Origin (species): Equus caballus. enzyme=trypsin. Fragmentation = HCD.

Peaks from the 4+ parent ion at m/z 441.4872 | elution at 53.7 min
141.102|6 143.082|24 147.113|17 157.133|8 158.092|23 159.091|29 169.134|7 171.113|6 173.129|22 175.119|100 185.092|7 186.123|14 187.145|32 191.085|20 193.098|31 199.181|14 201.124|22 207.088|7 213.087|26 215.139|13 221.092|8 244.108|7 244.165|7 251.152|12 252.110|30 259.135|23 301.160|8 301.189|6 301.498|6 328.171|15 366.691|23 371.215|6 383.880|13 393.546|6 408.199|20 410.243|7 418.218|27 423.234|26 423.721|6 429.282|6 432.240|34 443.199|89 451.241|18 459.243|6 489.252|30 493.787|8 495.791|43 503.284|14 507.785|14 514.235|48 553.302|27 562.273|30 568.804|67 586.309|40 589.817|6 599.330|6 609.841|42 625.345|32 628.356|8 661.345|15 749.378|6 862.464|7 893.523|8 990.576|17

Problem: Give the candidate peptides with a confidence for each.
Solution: HNVGHLSRIYPAGWR, secure

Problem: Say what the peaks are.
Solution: y1-NH3 at 158.092, imm W at 159.091, y1 at 175.119, b2 at 252.110, b8+++ at 301.160, b4 at 408.199, y3 at 418.218, b8++ at 451.241, y4 at 489.252, b9++ at 507.785, y9++ at 553.302, y5 at 586.309, y10++ at 609.841, y6 at 749.378, y7 at 862.464

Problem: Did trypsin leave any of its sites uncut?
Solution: The missed-cleavage count is 1, with no cut after R8.